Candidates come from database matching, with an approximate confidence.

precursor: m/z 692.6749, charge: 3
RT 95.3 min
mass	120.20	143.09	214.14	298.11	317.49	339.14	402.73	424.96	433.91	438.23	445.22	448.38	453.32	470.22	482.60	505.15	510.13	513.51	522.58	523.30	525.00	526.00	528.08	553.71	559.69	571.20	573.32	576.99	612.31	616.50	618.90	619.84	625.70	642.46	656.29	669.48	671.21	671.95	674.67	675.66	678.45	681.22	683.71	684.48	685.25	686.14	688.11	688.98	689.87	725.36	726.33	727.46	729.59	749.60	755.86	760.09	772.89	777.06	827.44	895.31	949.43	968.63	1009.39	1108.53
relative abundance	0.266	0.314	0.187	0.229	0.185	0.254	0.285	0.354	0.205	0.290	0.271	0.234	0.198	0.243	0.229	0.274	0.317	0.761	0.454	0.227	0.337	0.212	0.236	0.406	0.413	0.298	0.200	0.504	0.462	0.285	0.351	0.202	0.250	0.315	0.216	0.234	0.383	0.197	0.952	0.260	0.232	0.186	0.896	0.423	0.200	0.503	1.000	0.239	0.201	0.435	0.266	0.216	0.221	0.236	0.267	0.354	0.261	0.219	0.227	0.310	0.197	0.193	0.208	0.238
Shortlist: {"AAAPEAGDDAVVNGLLSAFC(cam)K": 0.90}
Theoretical neutral mass: 2074.9994 Da; Explained intensity: 15%; Bond coverage: 7 of 20; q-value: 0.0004; Species: Methylorubrum extorquens; Stretches of unproven order: P4-V11, G14-L15, S17-K21
Identified fragments:
612.31 y5
725.36 y6
143.09 b2
895.31 y8
120.20 imm. F
726.33 y6 iso1
1108.53 y10
448.38 y8^2
1009.39 y9
968.63 b11
214.14 b3

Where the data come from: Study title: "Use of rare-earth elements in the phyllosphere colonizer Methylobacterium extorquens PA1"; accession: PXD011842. The sample is from Methylorubrum extorquens PA1. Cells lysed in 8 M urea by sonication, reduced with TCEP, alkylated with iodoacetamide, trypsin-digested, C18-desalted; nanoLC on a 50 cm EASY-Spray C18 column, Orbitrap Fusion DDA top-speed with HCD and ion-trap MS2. Recorded for this sample: strain: PA1; material: bacterial cells; setting: in planta (Arabidopsis thaliana phyllosphere). Proteolytic enzyme: trypsin. Fragmentation was carried out by HCD, with Orbitrap Fusion as the instrument. MS2 resolution: low (0.5 m/z tolerance).